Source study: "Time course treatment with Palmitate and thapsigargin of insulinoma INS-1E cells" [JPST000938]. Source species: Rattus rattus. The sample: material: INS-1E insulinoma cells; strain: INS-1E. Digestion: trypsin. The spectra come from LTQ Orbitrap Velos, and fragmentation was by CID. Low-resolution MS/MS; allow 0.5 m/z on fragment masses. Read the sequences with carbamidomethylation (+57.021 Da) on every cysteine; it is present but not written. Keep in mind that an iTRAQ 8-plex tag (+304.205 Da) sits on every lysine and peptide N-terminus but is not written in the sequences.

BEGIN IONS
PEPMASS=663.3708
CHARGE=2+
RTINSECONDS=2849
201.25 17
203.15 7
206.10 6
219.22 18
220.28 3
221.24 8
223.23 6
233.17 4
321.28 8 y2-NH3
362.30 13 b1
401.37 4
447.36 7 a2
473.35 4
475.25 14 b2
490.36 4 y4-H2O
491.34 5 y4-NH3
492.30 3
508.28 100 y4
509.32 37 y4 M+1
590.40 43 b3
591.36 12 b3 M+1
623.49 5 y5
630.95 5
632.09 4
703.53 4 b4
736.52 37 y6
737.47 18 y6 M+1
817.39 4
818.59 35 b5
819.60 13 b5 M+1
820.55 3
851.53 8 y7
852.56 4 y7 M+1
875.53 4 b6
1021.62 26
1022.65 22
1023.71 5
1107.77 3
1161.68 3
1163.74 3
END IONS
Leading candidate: GLDIDGLYR (confident, 99%)
Mods: only the fixed ones | Elemental formula: C52[13C]7H96N15[15N]O18 | Calculated monoisotopic mass: 1324.7294 Da | Source protein: Rho GTPase-activating protein 27 (Arhgap27, Q6TLK4) | Protein positions: 705-713 | Neutral mass: 1324.727 Da